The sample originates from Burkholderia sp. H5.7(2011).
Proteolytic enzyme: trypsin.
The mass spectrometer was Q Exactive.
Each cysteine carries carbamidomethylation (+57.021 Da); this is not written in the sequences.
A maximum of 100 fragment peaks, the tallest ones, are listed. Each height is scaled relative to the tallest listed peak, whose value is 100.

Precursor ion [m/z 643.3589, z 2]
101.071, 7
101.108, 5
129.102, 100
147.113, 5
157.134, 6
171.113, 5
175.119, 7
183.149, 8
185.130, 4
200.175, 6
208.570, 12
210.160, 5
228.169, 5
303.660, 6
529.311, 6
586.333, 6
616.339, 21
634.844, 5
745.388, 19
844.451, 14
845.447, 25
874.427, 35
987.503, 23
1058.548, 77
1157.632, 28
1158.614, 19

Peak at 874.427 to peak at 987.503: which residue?
A gap of 113.076 fits leucine or isoleucine (L/I), residue mass 113.084.

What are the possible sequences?
#1 KVALEESGLSPR - near certain

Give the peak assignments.
a1: 101.11
AL-CO internal: 157.13
VA internal: 171.11
y1: 175.12
AL internal: 185.13
a2: 200.18
b2-H2O: 210.16
b2: 228.17
y5: 529.31
y6: 616.34
parent-NH3 2+: 634.84
y7: 745.39
y8: 874.43
y9: 987.50
y10: 1058.55
y11: 1157.63

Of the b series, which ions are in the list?
b2.

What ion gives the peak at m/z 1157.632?
The peak at m/z 1157.632 belongs to y11, i.e. the last 11 residues (VALEESGLSPR), charge 1+.

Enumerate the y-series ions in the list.
y1, y5, y6, y7, y8, y9, y10 and y11.